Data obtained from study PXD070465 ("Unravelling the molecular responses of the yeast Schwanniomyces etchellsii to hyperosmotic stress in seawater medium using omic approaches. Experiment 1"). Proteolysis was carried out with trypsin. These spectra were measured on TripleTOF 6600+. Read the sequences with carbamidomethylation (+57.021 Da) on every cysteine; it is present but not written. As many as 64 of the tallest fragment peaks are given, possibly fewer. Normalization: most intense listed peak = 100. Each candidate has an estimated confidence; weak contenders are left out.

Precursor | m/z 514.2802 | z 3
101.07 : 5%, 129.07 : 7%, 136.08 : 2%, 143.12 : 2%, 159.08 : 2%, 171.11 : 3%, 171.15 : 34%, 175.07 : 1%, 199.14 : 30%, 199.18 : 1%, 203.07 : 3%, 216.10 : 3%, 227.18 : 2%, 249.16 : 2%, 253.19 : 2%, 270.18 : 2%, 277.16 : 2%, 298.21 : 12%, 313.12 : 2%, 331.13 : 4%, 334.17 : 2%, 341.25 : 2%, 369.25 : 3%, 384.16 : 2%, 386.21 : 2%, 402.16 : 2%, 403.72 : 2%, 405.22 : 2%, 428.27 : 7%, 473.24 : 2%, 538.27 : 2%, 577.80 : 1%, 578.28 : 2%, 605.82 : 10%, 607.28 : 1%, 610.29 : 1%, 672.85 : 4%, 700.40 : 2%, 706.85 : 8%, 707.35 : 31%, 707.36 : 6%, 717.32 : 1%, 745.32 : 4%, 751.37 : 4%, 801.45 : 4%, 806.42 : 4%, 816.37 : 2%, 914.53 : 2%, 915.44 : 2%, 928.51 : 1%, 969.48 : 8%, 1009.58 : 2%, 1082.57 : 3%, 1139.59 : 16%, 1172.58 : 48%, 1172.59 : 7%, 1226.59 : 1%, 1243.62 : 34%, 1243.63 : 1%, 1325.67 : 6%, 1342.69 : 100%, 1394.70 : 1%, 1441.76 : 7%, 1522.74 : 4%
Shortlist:
  VVVAPTGTCLDRPR [fairly high]
Chemical formula: C65H113N21O20S; Theoretical neutral mass: 1539.8191 Da; Mass error: -0.2 ppm; Matched intensity: 55%; Cleavages seen: 6 of 13; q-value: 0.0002; Order not shown by the fragments: T6-D11, R12-R14
Marked peaks:
101.07 : 5% "none", 129.07 : 7% "none", 136.08 : 2% "none", 143.12 : 2% "int. VA-28", 159.08 : 2% "none", 171.11 : 3% "int. VA", 171.15 : 34% "a2", 175.07 : 1% "none", 199.14 : 30% "b2", 199.18 : 1% "none", 203.07 : 3% "none", 216.10 : 3% "none", 227.18 : 2% "none", 249.16 : 2% "none", 253.19 : 2% "none", 270.18 : 2% "int. VVA", 277.16 : 2% "none", 298.21 : 12% "b3", 313.12 : 2% "none", 331.13 : 4% "none", 334.17 : 2% "none", 341.25 : 2% "a4", 369.25 : 3% "b4", 384.16 : 2% "none", 386.21 : 2% "none", 402.16 : 2% "none", 403.72 : 2% "none", 405.22 : 2% "none", 428.27 : 7% "y3", 473.24 : 2% "none", 538.27 : 2% "y9^2", 577.80 : 1% "y10-18^2", 578.28 : 2% "y10-17^2", 605.82 : 10% "none", 607.28 : 1% "none", 610.29 : 1% "none", 672.85 : 4% "none", 700.40 : 2% "none", 706.85 : 8% "none", 707.35 : 31% "none", 707.36 : 6% "none", 717.32 : 1% "none", 745.32 : 4% "none", 751.37 : 4% "none", 801.45 : 4% "none", 806.42 : 4% "none", 816.37 : 2% "none", 914.53 : 2% "none", 915.44 : 2% "none", 928.51 : 1% "none", 969.48 : 8% "none", 1009.58 : 2% "none", 1082.57 : 3% "none", 1139.59 : 16% "none", 1172.58 : 48% "y10", 1172.59 : 7% "none", 1226.59 : 1% "y11-17", 1243.62 : 34% "none", 1243.63 : 1% "y11", 1325.67 : 6% "y12-17", 1342.69 : 100% "y12", 1394.70 : 1% "none", 1441.76 : 7% "y13", 1522.74 : 4% "none"